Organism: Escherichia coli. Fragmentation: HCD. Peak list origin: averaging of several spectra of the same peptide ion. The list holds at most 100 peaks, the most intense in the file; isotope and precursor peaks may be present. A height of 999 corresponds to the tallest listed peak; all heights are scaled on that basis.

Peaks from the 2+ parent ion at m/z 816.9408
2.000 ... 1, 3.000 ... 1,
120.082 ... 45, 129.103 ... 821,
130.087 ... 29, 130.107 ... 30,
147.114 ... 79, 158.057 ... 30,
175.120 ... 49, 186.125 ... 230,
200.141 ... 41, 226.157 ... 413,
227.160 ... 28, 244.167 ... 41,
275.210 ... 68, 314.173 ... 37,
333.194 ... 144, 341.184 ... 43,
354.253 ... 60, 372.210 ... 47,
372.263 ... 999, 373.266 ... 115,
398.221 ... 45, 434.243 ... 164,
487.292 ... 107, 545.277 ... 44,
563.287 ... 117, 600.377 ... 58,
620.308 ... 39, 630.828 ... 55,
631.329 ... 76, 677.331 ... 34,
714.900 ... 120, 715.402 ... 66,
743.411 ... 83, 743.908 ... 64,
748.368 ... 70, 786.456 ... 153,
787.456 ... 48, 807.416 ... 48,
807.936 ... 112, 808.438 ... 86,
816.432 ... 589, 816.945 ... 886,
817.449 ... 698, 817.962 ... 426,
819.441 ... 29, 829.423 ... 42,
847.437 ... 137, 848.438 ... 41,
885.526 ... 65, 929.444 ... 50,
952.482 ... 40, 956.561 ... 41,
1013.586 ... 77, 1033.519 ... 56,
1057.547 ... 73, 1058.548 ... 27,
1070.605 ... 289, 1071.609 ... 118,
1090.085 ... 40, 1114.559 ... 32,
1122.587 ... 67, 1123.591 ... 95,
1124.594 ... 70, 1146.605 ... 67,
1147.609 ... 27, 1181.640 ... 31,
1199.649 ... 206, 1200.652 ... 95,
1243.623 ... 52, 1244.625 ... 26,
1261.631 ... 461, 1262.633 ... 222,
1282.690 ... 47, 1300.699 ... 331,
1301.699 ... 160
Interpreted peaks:
ion	m/z
y1	147.11
y2	275.21
y3	372.26
y4	487.29
y5	600.38
y6	786.46
y7	885.53
y8	956.56
y9	1013.59
y10	1070.61
y11	1199.65
y12	1300.70
y13++	714.90
y14++	743.41
b3	333.19
b4	434.24
b5	563.29
b6	620.31
b7	677.33
b8	748.37
b9	847.44
b10	1033.52
b11	1146.61
b12	1261.63
y1-H2O	129.10
y1-NH3	130.09
y3-H2O	354.25
y11-H2O	1181.64
y12-H2O	1282.69
b5-H2O	545.28
b9-H2O	829.42
b12-H2O	1243.62
a9	819.44
precursor-H2O++	807.94
precursor++	816.95
GK internal	186.13
PK internal	226.16
DPK internal	341.18
immonium F	120.08
y1-H2O iso1	130.11
PK internal iso1	227.16
y3 iso1	373.27
y13++ iso1	715.40
y14++ iso1	743.91
y6 iso1	787.46
precursor-H2O++ iso1	808.44
precursor++ iso1	817.45
precursor++ iso2	817.96
b9 iso1	848.44
y10 iso1	1071.61
b11 iso1	1147.61
y11 iso1	1200.65
b12-H2O iso1	1244.63
b12 iso1	1262.63
y12 iso1	1301.70
Candidate peptides:
- FGKTEGGAVWLDPKK (prob. 99%)
Mods: none; Calculated monoisotopic mass: 1631.8671 Da; Protein match: Tyrosine--tRNA ligase (tyrS, P0AGJ9); Organism: Escherichia coli; Order not shown by the fragments: none